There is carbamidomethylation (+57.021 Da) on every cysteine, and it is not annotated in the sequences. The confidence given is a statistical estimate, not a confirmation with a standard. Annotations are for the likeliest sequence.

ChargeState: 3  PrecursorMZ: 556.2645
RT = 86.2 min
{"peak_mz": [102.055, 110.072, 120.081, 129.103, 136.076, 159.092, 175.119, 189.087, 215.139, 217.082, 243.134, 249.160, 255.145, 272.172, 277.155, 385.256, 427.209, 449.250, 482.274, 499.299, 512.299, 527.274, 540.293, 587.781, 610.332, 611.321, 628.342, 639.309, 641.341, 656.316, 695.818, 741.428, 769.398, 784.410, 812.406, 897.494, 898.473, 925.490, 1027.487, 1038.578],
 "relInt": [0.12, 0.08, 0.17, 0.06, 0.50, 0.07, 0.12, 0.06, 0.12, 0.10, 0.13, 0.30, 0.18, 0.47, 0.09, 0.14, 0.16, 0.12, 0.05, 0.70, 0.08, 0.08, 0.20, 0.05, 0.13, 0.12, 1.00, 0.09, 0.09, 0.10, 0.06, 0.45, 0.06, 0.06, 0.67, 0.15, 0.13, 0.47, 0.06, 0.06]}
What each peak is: 527.274 = y4; 656.316 = y5 +E; 769.398 = y6 +I; 1027.487 = y8 +EE; 587.781 = y9 2+ +F; 695.818 = y11 2+ +SE; 277.155 = b2 +YL; 129.103 = y1-H2O; 249.160 = a2; 102.055 = immonium E; 110.072 = immonium H; 120.081 = immonium F; 136.076 = immonium Y; 159.092 = immonium W
First choice: YLSEFEEIEGHWK - 99%
Modifications: none
Calculated mass: 1665.7675 Da
Error: +2.5 ppm
Explained intensity: 23%
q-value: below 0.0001
Looks chimeric with: AFAHITGGGLLENIPR (3+, m/z 555.97): 175.119 = y1; 272.172 = y2; 385.256 = y3; 427.209 = b4; 499.299 = y4; 540.293 = b5; 628.342 = y5; 641.341 = b6; 741.428 = y6; 812.406 = b9; 925.490 = b10; 1038.578 = b11

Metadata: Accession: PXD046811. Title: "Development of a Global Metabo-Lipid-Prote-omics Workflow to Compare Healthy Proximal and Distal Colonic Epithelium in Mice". This one is from Mus musculus. Experimental condition: genotype: wild type; health: healthy. Proteins were proteolysed with trypsin. MS2 spectra: HCD, acquired on Q Exactive HF-X.